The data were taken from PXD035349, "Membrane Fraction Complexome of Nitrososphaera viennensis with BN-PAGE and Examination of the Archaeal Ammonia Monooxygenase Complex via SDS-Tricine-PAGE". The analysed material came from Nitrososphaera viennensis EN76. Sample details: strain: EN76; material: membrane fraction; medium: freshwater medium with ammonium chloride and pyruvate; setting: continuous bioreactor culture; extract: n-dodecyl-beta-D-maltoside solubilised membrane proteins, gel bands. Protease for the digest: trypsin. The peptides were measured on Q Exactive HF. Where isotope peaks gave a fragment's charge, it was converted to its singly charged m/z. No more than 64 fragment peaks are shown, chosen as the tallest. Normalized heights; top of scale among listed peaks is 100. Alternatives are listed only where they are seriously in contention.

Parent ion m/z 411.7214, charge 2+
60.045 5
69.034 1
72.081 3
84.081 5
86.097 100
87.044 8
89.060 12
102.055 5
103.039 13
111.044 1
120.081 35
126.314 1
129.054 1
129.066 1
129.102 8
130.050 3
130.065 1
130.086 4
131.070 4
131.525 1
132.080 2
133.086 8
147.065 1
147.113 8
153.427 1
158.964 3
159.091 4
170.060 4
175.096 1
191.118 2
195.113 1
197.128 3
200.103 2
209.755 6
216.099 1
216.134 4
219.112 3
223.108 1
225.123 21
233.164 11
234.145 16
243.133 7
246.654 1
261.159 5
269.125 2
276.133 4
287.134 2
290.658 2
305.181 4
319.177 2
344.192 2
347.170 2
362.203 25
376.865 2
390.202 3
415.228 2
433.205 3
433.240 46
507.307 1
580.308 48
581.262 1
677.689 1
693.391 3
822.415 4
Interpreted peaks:
147.11 y1
234.15 y2
305.18 y3
362.20 y4
433.24 y5
580.31 y6
290.66 y6 2+
693.39 y7
130.05 b1
243.13 b2
390.20 b3
129.10 y1-H2O
130.09 y1-NH3
216.13 y2-H2O
344.19 y4-H2O
415.23 y5-H2O
225.12 b2-H2O
102.06 a1
129.07 internal-AG
191.12 internal-FA-CO
200.10 internal-AGA
216.10 internal-GAS
219.11 internal-FA
233.16 internal-LF-CO
261.16 internal-LF
276.13 internal-FAG
287.13 internal-AGAS
347.17 internal-FAGA
60.05 imm(S)
84.08 imm(K-NH3)
86.10 imm(L/I)
120.08 imm(F)
Candidates:
1. [Acetyl]-SLFAGASK: very strong
Chemical formula: C37H59N9O12; Explained intensity: 80%; Bond coverage: 7 of 7; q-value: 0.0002; From protein: Uncharacterized protein (NVIE_029170, A0A060HPY9); Location: 2-9; Species: Nitrososphaera viennensis